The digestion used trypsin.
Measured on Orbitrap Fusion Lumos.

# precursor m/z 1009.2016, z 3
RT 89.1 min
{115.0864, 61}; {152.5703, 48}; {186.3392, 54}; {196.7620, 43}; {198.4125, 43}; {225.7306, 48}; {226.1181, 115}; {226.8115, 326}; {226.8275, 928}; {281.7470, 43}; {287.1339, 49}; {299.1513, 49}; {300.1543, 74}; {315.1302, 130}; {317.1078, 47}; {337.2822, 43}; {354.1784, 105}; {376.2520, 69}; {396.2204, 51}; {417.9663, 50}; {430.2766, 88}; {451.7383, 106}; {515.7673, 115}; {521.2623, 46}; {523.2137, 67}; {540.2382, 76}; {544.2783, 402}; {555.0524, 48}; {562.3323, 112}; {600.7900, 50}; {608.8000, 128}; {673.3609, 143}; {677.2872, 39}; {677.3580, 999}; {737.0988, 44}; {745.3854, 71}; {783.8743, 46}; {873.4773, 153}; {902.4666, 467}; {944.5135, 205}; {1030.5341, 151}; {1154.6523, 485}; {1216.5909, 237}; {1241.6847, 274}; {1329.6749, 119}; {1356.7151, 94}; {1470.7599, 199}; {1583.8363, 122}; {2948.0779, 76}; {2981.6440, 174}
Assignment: [TMTpro]-AWDPQQGEILLNDSPIASLNEAALR
How sure: 99%
Could also be: none in contention
Modified residues: a TMTpro tag on the N-terminus
Molecular formula: C127[13C]7H214N34[15N]2O43
Calculated monoisotopic mass: 3024.5841 Da
Neutral mass: 3024.583 Da
Order not fixed by the main ion series: P4-Q5, G7-E8, P15-I16, S18-L19, N20-E21, A22-R25
Annotated peaks: {"internal-PQ": 226.1181, "internal-GEI": 300.1543, "internal-QGE": 315.1302, "internal-NDS": 317.1078, "internal-PQQ": 354.1784, "b1": 376.2520, "y4": 430.2766, "internal-PQQGE": 540.2382, "b2": 562.3323, "y6": 673.3609, "b3": 677.3580, "y8": 873.4773, "b5": 902.4666, "y9": 944.5135, "b6": 1030.5341, "y11": 1154.6523, "b8": 1216.5909, "y12": 1241.6847, "b9": 1329.6749, "y13": 1356.7151, "y14": 1470.7599, "y15": 1583.8363}